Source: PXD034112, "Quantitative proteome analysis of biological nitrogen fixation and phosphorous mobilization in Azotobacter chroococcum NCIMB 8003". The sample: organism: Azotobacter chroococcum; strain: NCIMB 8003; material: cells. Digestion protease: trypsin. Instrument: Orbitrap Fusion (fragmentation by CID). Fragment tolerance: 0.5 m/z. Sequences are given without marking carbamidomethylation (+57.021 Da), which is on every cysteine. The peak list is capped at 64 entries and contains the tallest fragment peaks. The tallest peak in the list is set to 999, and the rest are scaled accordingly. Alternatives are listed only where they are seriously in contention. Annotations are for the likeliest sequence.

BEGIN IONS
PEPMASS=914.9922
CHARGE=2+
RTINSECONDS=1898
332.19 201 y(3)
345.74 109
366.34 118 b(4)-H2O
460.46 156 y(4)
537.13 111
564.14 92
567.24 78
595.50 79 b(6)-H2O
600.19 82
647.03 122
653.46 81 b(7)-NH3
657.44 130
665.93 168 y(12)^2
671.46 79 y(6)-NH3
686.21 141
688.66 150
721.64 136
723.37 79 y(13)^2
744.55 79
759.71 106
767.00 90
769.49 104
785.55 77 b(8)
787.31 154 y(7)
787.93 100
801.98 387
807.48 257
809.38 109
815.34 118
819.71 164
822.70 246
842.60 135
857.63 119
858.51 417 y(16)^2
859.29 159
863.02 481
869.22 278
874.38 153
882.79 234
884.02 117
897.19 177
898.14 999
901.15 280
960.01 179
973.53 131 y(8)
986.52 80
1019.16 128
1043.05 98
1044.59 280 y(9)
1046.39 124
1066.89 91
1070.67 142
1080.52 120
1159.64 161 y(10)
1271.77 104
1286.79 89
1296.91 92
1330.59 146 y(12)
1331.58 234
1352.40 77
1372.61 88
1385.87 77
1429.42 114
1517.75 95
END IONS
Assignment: IAKADNGDAWVEVKGQK (99%)
Calculated monoisotopic mass: 1827.9479 Da; Error: +12.0 ppm; Bond coverage: 9 of 16; Precursor neutral mass: 1827.970 Da; Stretches of unproven order: A2-A4, N6-G7, V11-V13, G15-K17